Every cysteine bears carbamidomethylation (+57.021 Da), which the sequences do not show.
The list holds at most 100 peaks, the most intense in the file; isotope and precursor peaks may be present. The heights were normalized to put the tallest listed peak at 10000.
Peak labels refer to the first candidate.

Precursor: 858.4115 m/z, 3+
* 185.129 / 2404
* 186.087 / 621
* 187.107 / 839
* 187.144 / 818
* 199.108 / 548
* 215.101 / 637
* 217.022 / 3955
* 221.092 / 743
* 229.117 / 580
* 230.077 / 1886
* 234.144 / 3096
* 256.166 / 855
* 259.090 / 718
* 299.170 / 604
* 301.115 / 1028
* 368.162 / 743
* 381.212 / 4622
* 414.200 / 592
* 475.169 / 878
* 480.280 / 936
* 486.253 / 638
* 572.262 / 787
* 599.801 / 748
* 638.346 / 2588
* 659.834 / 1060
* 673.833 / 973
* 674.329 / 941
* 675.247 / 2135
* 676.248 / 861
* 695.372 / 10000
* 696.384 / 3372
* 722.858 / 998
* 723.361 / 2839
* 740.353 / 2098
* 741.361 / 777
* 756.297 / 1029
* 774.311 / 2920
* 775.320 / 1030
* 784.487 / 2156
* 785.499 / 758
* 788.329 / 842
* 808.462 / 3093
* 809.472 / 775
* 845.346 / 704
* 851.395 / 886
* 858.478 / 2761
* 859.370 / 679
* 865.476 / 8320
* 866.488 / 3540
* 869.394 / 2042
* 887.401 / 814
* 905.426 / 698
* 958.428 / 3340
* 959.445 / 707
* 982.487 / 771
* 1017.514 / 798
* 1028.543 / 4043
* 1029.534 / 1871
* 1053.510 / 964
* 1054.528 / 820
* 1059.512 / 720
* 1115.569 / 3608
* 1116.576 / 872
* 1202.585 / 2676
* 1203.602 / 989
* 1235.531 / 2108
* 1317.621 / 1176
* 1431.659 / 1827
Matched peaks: 234.14 is y2 +SK, 381.21 is y3 +F, 480.28 is y4 +V, 638.35 is y6 +GT, 695.37 is y7 +G, 808.46 is y8 +L, 865.48 is y9 +G, 1028.54 is y10 +Y, 1115.57 is y11 +S, 1202.59 is y12 +S, 1317.62 is y13 +D, 1431.66 is y14 +N, 215.10 is b2 +VD, 774.31 is b7, 887.40 is b8 +I, 958.43 is b9 +A, 756.30 is b7-H2O, 869.39 is b8-H2O, 1053.51 is b10-H2O, 187.11 is a2, 185.13 is int(AI), 186.09 is int(AN), 221.09 is int(YG), 230.08 is int(ND), 256.17 is int(AIA), 259.09 is int(EE), 299.17 is int(LAN), 301.12 is int(AND), 414.20 is int(LAND), 475.17 is int(DTEE), 775.32 is b7 isotope, 809.47 is y8 isotope, 1116.58 is y11 isotope
Best match: VDTEEEAIALANDSSYGLGGTVFSK
Conf.: firm, 99%
Error: -2.1 ppm
Protein's organism: Streptococcus mutans

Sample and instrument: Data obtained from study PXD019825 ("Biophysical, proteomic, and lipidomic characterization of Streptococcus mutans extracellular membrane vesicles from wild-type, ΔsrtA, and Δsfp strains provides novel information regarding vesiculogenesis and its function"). The sample comes from Streptococcus mutans serotype C. Sample details: material: cytoplasmic membrane; medium: Terleckyj defined medium; genotype: srtA deletion. Digested with trypsin. Mass spectrometer: Q Exactive HF.